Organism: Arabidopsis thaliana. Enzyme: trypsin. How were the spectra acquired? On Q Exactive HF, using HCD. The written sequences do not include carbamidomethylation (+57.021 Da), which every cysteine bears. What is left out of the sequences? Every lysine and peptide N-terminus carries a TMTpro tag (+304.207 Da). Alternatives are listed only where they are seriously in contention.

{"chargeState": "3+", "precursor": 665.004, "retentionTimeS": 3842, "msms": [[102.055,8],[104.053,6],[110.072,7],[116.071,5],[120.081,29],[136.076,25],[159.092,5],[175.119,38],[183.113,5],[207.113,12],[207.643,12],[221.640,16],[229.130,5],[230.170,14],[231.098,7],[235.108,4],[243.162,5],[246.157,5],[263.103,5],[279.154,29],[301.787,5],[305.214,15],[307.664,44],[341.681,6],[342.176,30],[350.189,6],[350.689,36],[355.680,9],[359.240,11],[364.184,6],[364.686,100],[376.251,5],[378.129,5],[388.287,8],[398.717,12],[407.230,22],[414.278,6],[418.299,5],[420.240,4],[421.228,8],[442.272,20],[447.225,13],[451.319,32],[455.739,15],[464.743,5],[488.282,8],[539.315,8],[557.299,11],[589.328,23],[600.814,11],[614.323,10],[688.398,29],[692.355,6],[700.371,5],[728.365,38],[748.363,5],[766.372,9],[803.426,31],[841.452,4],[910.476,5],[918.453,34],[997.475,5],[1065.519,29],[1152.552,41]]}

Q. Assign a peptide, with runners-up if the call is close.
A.
1. HN[Deamidated]GNISFDDVTEIAR, firm

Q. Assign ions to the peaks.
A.
mz,ion
364.686,b4^2+
307.664,b3^2+
1152.552,y10
728.365,b4
175.119,y1
918.453,y8
803.426,y7
688.398,y6
1065.519,y9
120.081,imm F
279.154,b2^2+
589.328,y5
442.272,b1
221.640,b1^2+
455.739,b6-18^2+
305.214,cleaved tag
207.113,internal SF-28
359.240,y3
557.299,b2
614.323,b3
355.680,b4-18^2+
102.055,imm E
421.228,b5^2+
488.282,y4
110.072,imm H
231.098,internal TE
414.278,a1
229.130,y2-17
246.157,y2
263.103,internal FD
700.371,a4
378.129,internal FDD
464.743,b6^2+
910.476,b6-18
235.108,internal SF
841.452,b5

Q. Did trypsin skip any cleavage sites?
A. None were missed.

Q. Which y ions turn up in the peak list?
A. y1, y2, y3, y4, y5, y6, y7, y8, y9 and y10.

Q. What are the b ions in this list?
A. b1, b2, b3, b4, b5 and b6.

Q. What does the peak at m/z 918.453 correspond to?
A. mz=918.453; ion=y8; description=the last 8 residues (DDVTEIAR), charge 1+